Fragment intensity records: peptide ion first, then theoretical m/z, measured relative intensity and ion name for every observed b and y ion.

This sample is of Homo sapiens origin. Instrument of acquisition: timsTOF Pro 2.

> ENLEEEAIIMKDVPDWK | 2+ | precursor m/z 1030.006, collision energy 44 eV
333.192 81 y2
357.177 40 b3
486.219 15 b4
545.272 83 y4
615.262 85 b5
644.340 46 y5
744.305 14 b6
759.367 27 y6
815.342 62 b7
887.462 72 y7
1018.503 53 y8
1041.510 56 b9
1131.587 35 y9
1172.550 36 b10
1244.671 69 y10
1415.672 58 b12
1444.750 100 y12
1514.741 64 b13
1573.793 28 y13

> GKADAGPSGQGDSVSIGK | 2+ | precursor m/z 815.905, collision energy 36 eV
372.188 100 b4
443.225 64 b5
500.246 31 b6
503.319 59 y5
590.351 69 y6
741.353 45 b9
762.399 54 y8
890.458 62 y9
947.479 84 y10
1041.460 12 b12
1128.492 25 b13
1131.564 50 y12
1188.585 38 y13
1374.650 74 y15

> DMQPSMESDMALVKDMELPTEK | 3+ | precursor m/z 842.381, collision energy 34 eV
247.075 48 b2
375.133 76 b3
474.256 8 y4
587.340 41 y5
651.852 35 y11++
752.891 27 y13++
782.346 52 b14++
819.301 42 b7
918.442 72 y16++
962.450 9 y8
969.901 42 b17++
983.962 53 y17++
1076.005 100 y19++
1140.034 35 y20++

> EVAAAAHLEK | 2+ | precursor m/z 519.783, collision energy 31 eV
229.118 6 b2
300.155 8 b3
371.193 8 b4
389.239 10 y3
442.230 6 b5
513.267 12 b6
526.298 27 y4
597.336 43 y5
650.326 12 b7
668.373 61 y6
739.410 68 y7
763.410 16 b8
810.447 100 y8
909.515 7 y9

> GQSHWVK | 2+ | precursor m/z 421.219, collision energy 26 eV
246.181 15 y2
410.178 16 b4
432.261 57 y3
569.319 44 y4
596.258 59 b5
656.352 100 y5
695.326 29 b6
784.410 28 y6